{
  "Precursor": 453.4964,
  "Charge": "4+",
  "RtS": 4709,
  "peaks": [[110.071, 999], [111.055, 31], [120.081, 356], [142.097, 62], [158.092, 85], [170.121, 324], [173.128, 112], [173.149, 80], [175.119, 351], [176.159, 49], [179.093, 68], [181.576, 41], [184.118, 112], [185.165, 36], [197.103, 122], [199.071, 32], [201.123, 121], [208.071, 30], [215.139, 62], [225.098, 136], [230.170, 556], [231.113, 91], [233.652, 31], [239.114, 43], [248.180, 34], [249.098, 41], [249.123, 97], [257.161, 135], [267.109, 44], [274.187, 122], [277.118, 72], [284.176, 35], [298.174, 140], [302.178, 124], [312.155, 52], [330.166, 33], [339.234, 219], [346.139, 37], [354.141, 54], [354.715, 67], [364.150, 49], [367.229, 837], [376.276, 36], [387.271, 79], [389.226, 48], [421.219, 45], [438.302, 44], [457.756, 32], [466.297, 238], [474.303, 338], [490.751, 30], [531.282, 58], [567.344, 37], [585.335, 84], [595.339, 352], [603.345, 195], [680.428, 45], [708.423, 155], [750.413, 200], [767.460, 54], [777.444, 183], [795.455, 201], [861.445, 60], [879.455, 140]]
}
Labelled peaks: y1 (175.119) | y2 (274.187) | y3 (387.271) | y4 (474.303) | y5 (603.345) | y5^2 (302.178) | y6 (750.413) | y7 (879.455) | b1 (367.229) | b1^2 (184.118) | b2 (466.297) | b2^2 (233.652) | b3 (595.339) | b3^2 (298.174) | b4 (708.423) | b4^2 (354.715) | b5 (795.455) | b7^2 (531.282) | y1-NH3 (158.092) | y2-NH3 (257.161) | y5-H2O (585.335) | y7-H2O (861.445) | b5-H2O (777.444) | b5-H2O^2 (389.226) | b6-H2O^2 (457.756) | a1 (339.234) | a2 (438.302) | a3 (567.344) | a4 (680.428) | a5 (767.460) | internal LS-CO (173.128) | internal SH-CO (197.103) | internal LS (201.123) | internal SH (225.098) | internal HE-CO (239.114) | internal HE-H2O (249.098) | internal EF-CO (249.123) | internal HE (267.109) | internal EF (277.118) | internal ELS-H2O (312.155) | internal ELS (330.166) | internal FES-H2O (346.139) | internal SHE (354.141) | internal FES (364.150) | imm H (110.071) | imm F (120.081) | tag ion (230.170)
Proposed sequence: (+229.16)-HVELSHEFESLVR
Posterior probability: 99%
Elemental formula: C78[13C]4H128N21[15N]O24; Calculated mass: 1809.9576 Da; Error: -0.6 ppm; Explained intensity: 88%; Organism: Mus musculus; Neutral mass: 1809.956 Da; Order not shown by the fragments: none

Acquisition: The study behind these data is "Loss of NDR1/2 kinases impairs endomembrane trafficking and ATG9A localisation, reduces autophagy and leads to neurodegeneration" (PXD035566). organism=Mus musculus. Sample conditions: strain: C57BL/6J background; material: hippocampus; time: postnatal day 20; extract: total proteome (phospho-enrichment flow-through), high-pH reversed-phase fraction; tmt mix: 5 control and 5 Ndr1/2 double knockout hippocampi; fraction: high-pH fraction 4. Proteins were digested with trypsin. Instrument and fragmentation method: Orbitrap Eclipse, HCD.